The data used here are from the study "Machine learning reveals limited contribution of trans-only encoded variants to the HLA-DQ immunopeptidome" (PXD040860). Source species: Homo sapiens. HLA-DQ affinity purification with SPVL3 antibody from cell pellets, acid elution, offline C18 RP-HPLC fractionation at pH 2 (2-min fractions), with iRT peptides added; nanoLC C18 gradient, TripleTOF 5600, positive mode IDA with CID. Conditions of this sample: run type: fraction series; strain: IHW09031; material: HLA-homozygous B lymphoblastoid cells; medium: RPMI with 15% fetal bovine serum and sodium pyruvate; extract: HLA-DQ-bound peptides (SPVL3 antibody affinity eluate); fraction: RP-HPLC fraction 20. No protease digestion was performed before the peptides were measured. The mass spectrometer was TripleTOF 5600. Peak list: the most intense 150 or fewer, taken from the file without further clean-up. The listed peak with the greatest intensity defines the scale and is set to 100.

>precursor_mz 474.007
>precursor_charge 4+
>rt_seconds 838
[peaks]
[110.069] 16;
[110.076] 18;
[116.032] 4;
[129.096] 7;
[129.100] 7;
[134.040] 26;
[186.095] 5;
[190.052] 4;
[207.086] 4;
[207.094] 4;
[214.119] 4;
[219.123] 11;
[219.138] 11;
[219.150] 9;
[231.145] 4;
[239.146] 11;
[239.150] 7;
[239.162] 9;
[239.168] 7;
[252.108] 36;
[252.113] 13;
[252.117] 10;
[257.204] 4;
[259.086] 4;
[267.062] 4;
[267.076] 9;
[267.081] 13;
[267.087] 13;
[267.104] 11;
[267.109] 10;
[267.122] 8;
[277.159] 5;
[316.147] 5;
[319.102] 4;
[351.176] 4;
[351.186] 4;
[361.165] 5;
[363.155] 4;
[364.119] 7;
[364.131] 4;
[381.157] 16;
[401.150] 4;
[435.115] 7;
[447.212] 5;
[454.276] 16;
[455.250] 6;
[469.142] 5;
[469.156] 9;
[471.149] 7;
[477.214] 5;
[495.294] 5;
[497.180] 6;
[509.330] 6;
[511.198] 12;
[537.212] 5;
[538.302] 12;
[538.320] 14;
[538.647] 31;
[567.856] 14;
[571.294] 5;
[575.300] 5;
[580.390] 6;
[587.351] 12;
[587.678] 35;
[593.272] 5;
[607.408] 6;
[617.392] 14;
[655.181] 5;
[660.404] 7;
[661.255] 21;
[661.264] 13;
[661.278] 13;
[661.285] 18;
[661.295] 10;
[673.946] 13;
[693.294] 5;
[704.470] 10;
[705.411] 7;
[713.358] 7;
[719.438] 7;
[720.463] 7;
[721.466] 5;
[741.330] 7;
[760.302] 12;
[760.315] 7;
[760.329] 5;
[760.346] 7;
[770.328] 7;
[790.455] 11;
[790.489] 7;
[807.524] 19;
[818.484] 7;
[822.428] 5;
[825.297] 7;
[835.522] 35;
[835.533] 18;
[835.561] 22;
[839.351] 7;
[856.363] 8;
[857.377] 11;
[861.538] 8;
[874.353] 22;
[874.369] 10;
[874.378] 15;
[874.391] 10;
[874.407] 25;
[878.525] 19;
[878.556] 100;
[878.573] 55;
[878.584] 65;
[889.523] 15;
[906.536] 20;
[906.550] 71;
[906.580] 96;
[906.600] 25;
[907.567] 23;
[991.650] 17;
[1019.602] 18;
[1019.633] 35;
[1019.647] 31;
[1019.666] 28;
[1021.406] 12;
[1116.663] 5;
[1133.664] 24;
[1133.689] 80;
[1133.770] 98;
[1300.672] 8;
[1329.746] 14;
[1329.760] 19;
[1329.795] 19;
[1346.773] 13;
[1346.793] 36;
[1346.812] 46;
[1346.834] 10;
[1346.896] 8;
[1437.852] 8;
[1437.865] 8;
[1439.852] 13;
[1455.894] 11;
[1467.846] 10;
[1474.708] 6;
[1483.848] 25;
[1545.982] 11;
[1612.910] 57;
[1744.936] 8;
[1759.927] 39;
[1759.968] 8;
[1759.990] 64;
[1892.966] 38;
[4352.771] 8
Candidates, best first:
1) VPRRVINAINVNHEFD: 99%
Modifications: none | Molecular formula: C83H133N27O24 | Calculated monoisotopic mass: 1892.0017 Da | Bond coverage: 10 of 15 | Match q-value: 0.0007 | Protein match: Beta-1,4-mannosyl-glycoprotein 4-beta-N-acetylglucosaminyltransferase (MGAT3, Q09327) | Location: 204-219 | Order taken from the database: V1-R4, V5-N7
Peak annotations:
* 110.07 = H immonium
* 116.03 = y1-H2O
* 134.04 = y1
* 351.18 = VNH internal
* 495.29 = b13³⁺
* 509.33 = b4
* 538.30 = b14³⁺
* 661.26 = y5
* 704.47 = b6-NH3
* 760.32 = y6
* 807.52 = a7
* 818.48 = b7-NH3
* 835.52 = b7
* 856.36 = y7-H2O
* 874.37 = y7
* 878.56 = a8
* 889.52 = b8-NH3
* 906.55 = b8
* 907.57 = b8 M+1
* 991.65 = a9
* 1019.65 = b9
* 1116.66 = b10-NH3
* 1133.69 = b10
* 1329.76 = b12-NH3
* 1346.79 = b12
* 1483.85 = b13
* 1612.91 = b14
* 1759.97 = b15